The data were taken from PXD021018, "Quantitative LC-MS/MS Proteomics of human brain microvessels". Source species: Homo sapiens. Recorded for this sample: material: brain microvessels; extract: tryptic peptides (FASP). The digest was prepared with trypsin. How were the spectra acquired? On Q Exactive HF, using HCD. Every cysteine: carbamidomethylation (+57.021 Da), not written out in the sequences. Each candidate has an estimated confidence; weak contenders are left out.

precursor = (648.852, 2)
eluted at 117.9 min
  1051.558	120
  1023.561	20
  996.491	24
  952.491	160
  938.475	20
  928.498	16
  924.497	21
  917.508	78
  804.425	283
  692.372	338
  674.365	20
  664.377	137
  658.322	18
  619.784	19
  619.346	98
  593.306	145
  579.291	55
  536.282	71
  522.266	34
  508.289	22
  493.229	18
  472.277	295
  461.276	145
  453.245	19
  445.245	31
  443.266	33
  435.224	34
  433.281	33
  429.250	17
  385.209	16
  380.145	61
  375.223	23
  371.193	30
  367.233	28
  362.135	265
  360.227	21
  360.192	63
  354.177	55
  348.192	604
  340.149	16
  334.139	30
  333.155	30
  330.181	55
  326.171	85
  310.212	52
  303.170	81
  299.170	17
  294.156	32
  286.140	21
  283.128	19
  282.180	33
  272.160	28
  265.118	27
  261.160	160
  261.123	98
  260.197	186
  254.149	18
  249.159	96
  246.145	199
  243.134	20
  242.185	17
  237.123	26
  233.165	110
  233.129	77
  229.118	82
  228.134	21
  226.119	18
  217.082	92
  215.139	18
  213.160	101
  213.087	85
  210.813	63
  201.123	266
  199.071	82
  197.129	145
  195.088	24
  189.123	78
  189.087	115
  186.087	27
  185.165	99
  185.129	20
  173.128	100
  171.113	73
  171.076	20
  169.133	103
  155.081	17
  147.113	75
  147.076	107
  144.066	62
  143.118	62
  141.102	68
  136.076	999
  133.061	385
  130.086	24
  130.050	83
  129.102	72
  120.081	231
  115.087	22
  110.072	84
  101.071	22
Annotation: y1 +N 133.061, y2 +I 246.145, b2 +GI 171.113, b3 +D 286.140, b5 +IH 536.282, b6 +G 593.306, b7 +V 692.372, b9 +PY 952.491, b10 +V 1051.558, y2-H2O 228.134, y2-NH3 229.118, b7-H2O 674.365, a2 143.118, a5 508.289, a7 664.377, a9 924.497, a10 1023.561, internal-GVP 254.149, internal-HGV 294.156, internal-VPY 360.192, H immonium 110.072, Y immonium 136.076
Possible sequences:
1. GIDIHGVPYVIN [99%]
Molecular formula: C60H93N15O17
Calculated monoisotopic mass: 1295.6874 Da
Share of listed intensity explained: 34%
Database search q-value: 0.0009
Protein match: ATP-dependent RNA helicase DDX1 (DDX1, Q92499)
Protein positions: 578-589
Species: Homo sapiens
Precursor neutral mass: 1295.689 Da
Termini: one end was not made by the enzyme